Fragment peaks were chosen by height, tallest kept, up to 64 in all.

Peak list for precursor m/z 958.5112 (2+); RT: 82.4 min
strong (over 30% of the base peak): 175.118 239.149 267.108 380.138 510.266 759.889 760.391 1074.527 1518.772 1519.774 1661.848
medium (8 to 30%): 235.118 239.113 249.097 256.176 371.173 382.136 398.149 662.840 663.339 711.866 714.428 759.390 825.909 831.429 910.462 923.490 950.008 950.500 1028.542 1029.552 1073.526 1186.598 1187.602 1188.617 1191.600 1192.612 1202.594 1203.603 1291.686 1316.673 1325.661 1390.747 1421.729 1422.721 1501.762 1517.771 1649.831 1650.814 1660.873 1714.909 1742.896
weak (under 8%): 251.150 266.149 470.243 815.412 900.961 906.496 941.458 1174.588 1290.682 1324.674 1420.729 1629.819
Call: VRPC(pam)VVYGGAEIGQQIR, probability 0.40
Neutral mass: 1915.008 Da
What each peak is: 175.118: y1 | 239.149: b2-NH3 | 256.176: b2 | 714.428: y6 | 950.008: prec-NH3^2+ | 1028.542: y10 | 1029.552: y10 13C | 1174.588: y11-NH3 | 1191.600: y11 | 1192.612: y11 13C | 1202.594: b11 | 1290.682: y12 | 1660.873: y15

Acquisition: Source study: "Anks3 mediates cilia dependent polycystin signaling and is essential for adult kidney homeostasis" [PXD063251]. The analysed material came from Mus musculus. Sample conditions: strain: Pkd1 flox/flox; Pax8rtTA; TetOCre; material: primary kidney cell culture; extract: anti-Anks3 immunoprecipitate, 75 kDa gel band. Peptides were generated by digestion with trypsin. Measurements were performed with Q Exactive Plus as the instrument.